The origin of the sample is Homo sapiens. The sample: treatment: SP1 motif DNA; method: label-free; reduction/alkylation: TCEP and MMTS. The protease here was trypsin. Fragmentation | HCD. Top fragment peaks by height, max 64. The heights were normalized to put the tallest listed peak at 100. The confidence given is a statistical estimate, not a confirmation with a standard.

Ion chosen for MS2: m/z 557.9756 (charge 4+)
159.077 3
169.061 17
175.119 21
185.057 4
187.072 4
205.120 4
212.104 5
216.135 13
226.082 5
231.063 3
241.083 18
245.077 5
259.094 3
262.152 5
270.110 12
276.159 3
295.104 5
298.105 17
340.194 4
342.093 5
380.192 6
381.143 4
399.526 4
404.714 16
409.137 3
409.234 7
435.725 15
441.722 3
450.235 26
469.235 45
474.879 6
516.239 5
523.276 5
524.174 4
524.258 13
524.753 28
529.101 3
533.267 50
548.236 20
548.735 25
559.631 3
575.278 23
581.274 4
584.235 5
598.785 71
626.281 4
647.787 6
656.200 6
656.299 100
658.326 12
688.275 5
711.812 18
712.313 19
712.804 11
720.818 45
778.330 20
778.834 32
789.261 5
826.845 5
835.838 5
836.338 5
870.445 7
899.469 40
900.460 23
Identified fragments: 656.30: y10²⁺, 598.79: y9²⁺, 533.27: y8²⁺, 720.82: y11²⁺, 469.24: y7²⁺, 778.83: y12²⁺ 13C, 524.75: y8-NH3²⁺, 175.12: y1, 778.33: y12²⁺, 712.31: y11-NH3²⁺, 711.81: y11-H2O²⁺, 241.08: internal EE-H2O, 298.11: b3-H2O, 169.06: b2-H2O, 404.71: y6²⁺, 524.26: y8-H2O²⁺, 409.23: y3, 647.79: y10-NH3²⁺, 212.10: internal NP, 836.34: y13²⁺ 13C, 523.28: y4, 789.26: b7, 835.84: y13²⁺, 245.08: internal DE, 826.85: y13-H2O²⁺, 340.19: y5²⁺, 187.07: b2, 205.12: y3²⁺, 399.53: y9³⁺, 231.06: internal DD, 159.08: a2, 259.09: internal EE
What it could be:
#1 EGEENDDEDMQEERNPHR [0.99]
Modified residues: none
Theoretical neutral mass: 2227.8672 Da
Mass error: +2.7 ppm
Share of listed intensity explained: 66%
Protein: DNA-directed RNA polymerase I subunit RPA1 (POLR1A, O95602)
Taxon: Homo sapiens
Residues the ladder does not order: E1-G2, E3-N5, P16-H17